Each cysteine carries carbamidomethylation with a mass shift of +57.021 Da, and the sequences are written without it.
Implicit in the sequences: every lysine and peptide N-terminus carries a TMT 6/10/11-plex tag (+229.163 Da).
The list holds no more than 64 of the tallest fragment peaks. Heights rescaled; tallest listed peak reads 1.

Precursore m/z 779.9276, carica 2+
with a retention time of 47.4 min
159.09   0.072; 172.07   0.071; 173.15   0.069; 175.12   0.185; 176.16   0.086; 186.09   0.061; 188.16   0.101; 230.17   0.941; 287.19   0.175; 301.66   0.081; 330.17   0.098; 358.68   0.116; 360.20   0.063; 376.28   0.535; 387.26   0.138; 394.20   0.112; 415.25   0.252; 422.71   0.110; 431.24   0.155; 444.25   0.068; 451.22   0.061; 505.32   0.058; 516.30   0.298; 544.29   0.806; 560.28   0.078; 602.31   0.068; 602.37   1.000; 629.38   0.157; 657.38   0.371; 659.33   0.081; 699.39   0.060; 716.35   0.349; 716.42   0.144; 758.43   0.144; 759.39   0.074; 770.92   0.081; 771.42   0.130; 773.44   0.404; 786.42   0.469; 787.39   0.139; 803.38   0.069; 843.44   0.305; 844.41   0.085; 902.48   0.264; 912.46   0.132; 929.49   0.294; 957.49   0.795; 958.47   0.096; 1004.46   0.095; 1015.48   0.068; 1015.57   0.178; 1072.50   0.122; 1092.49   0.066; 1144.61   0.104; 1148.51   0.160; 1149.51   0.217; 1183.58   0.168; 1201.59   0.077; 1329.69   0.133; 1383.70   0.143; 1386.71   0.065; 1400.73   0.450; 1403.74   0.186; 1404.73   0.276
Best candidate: GQEIEGNPEK [very strong, 99%]
Modified residues: only the fixed ones
Calculated monoisotopic mass: 1557.8404 Da
Error: +0.1 ppm
Bond coverage: 9 of 9
Protein match: Mitochondrial assembly of ribosomal large subunit protein 1 (312, Q9U3Y9)
Protein positions: 36-45
Residues whose order the peaks leave open: none
Peak annotations: 172.07 -> internal-GN; 230.17 -> cleaved tag; 287.19 -> b1; 376.28 -> y1; 387.26 -> a2; 415.25 -> b2; 505.32 -> y2; 516.30 -> a3; 544.29 -> b3; 602.37 -> y3; 629.38 -> a4; 657.38 -> b4; 699.39 -> y4-NH3; 716.42 -> y4; 758.43 -> a5; 770.92 -> precursor-H2O++; 771.42 -> precursor-NH3++; 773.44 -> y5; 786.42 -> b5; 843.44 -> b6; 902.48 -> y6; 929.49 -> a7; 957.49 -> b7; 1015.57 -> y7; 1144.61 -> y8; 1183.58 -> b9

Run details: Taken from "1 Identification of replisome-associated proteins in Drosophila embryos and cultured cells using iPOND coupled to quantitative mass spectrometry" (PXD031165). This one is from Drosophila melanogaster. Experimental condition: extract: iPOND streptavidin pull-down of EdU-labelled nascent chromatin; multiplexed conditions: EdU pulse and thymidine chase replicates. Proteins were cut into peptides with trypsin. Fragmented by HCD.